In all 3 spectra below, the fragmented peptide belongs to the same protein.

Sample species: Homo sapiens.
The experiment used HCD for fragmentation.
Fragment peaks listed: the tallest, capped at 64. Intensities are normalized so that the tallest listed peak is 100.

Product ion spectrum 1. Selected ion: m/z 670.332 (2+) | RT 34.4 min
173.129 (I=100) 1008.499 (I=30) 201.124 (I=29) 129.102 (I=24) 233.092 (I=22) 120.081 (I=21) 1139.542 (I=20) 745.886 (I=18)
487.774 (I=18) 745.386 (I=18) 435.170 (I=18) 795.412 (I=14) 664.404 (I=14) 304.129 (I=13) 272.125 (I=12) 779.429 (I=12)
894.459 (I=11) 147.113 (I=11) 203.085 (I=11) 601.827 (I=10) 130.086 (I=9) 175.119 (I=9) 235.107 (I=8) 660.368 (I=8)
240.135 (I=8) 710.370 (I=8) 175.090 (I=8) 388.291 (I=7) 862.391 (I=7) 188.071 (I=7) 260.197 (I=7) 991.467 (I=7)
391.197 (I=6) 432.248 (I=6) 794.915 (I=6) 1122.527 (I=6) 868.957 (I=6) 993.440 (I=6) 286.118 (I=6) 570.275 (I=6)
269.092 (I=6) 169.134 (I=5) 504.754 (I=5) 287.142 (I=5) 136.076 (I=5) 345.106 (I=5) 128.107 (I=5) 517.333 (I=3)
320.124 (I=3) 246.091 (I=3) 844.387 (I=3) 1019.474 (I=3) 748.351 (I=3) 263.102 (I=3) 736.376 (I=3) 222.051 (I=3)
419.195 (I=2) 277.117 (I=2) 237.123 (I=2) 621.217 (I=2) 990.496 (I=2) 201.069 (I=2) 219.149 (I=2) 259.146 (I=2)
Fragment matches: 147.113 (y1) | 260.197 (y2) | 388.291 (y3) | 517.333 (y4) | 664.404 (y5) | 779.429 (y6) | 894.459 (y7) | 1008.499 (y8) | 504.754 (y8(2+)) | 1139.542 (y9) | 570.275 (y9(2+)) | 201.124 (b2) | 129.102 (y1-H2O) | 130.086 (y1-NH3) | 990.496 (y8-H2O) | 991.467 (y8-NH3) | 173.129 (a2) | 235.107 (int(DF-CO)) | 246.091 (int(MN)) | 263.102 (int(DF)) | 277.117 (int(FE)) | 345.106 (int(NDD)) | 120.081 (imm F)
Peptide call: SLMNDDFEKIK
Match probability: 99%

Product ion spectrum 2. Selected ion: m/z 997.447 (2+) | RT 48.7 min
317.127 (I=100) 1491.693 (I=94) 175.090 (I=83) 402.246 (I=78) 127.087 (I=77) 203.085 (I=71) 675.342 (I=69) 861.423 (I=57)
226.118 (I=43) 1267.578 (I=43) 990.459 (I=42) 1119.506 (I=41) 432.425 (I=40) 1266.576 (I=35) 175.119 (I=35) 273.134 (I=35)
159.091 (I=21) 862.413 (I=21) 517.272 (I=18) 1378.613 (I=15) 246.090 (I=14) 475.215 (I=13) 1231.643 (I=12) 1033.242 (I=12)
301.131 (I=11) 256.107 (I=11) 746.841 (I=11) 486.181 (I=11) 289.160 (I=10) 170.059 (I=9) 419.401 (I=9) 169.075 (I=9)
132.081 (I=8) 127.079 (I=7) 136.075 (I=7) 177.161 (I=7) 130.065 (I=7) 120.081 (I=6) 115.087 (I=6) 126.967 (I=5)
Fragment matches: 175.119 (y1) | 289.160 (y2) | 402.246 (y3) | 517.272 (y4) | 675.342 (y6) | 861.423 (y7) | 990.459 (y8) | 1119.506 (y9) | 1266.576 (y10) | 1491.693 (y12) | 203.085 (b2) | 317.127 (b3) | 486.181 (b4-NH3) | 175.090 (a2) | 226.118 (int(PQ)) | 246.090 (int(MN)) | 273.134 (int(NW-CO)) | 301.131 (int(NW)) | 120.081 (imm F) | 159.091 (imm W) | 1267.578 (y10+i)
Peptide call: AMNWPQFEEWSADLNR
Match probability: 99%

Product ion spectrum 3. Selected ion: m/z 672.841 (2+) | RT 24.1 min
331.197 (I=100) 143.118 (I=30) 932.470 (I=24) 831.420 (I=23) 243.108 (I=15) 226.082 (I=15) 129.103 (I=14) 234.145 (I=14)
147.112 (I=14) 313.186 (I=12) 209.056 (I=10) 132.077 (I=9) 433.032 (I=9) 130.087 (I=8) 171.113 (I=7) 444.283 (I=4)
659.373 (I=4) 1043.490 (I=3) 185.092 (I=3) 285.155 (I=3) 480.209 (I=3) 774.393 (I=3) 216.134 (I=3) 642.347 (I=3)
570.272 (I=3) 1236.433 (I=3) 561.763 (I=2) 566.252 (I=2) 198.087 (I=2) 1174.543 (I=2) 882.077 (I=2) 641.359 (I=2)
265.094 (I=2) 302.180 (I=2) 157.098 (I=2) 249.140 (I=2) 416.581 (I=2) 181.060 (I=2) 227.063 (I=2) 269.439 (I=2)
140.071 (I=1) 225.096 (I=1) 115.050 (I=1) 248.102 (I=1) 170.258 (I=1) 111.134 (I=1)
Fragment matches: 147.112 (y1) | 234.145 (y2) | 331.197 (y3) | 444.283 (y4) | 659.373 (y6) | 774.393 (y7) | 831.420 (y8) | 932.470 (y9) | 171.113 (b2) | 285.155 (b3) | 129.103 (y1-H2O) | 130.087 (y1-NH3) | 216.134 (y2-H2O) | 313.186 (y3-H2O) | 641.359 (y6-H2O) | 642.347 (y6-NH3) | 1043.490 (y10-NH3) | 143.118 (a2) | 157.098 (int(PS-CO)) | 185.092 (int(PS)) | 243.108 (int(NQ))
Peptide call: GINQTGDQSLPSK
Match probability: 99%

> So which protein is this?
Protein kinase C and casein kinase substrate in neurons protein 2 (PACSIN2, Q9UNF0).

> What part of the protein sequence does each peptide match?
SLMNDDFEKIK (103-113), AMNWPQFEEWSADLNR (295-310), GINQTGDQSLPSK (328-340).

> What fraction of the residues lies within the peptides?
Coverage = 40/486 residues = 8%.